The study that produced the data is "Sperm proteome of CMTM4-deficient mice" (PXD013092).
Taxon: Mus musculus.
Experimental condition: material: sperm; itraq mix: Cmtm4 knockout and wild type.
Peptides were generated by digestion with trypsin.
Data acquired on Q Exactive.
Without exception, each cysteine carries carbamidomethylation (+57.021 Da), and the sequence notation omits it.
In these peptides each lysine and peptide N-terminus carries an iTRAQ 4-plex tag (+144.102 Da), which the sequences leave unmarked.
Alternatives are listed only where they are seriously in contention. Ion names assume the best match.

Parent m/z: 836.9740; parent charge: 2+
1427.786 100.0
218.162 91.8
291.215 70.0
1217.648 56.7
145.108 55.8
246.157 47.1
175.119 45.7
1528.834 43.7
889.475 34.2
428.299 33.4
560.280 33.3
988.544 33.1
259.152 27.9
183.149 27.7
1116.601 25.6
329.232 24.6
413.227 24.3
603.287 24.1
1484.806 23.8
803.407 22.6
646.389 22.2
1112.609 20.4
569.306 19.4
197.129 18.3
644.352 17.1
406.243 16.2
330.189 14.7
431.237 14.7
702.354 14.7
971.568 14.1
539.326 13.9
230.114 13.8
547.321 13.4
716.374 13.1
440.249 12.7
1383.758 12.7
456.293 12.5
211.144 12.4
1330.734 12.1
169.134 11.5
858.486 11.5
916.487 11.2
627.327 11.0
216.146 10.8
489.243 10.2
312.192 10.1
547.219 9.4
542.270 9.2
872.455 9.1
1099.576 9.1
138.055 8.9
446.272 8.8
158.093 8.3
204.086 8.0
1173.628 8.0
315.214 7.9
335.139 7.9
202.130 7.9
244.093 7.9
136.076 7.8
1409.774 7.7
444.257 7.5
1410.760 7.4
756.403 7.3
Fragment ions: [(175.119, "y1"), (446.272, "y4"), (547.321, "y5"), (646.389, "y6"), (889.475, "y8"), (988.544, "y9"), (1116.601, "y10"), (1217.648, "y11"), (1330.734, "y12"), (1427.786, "y13"), (246.157, "b1"), (456.293, "b3"), (158.093, "y1-NH3"), (872.455, "y8-NH3"), (1099.576, "y10-NH3"), (1409.774, "y13-H2O"), (1410.760, "y13-NH3"), (539.326, "b4-H2O"), (218.162, "a1"), (315.214, "a2"), (428.299, "a3"), (183.149, "internal PI-CO"), (211.144, "internal PI"), (230.114, "internal TQ"), (244.093, "internal NE"), (312.192, "internal PIT"), (440.249, "internal PITQ"), (145.108, "tag ion")]
Top candidate: TPITQVNEVTGTLR - 99%
Modified residues: only the fixed ones; Chemical formula: C69[13C]3H125N20[15N]O24; Backbone bonds with an ion: 10 of 13; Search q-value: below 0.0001; Precursor neutral mass: 1671.933 Da; Stretches of unproven order: N7-E8, G11-L13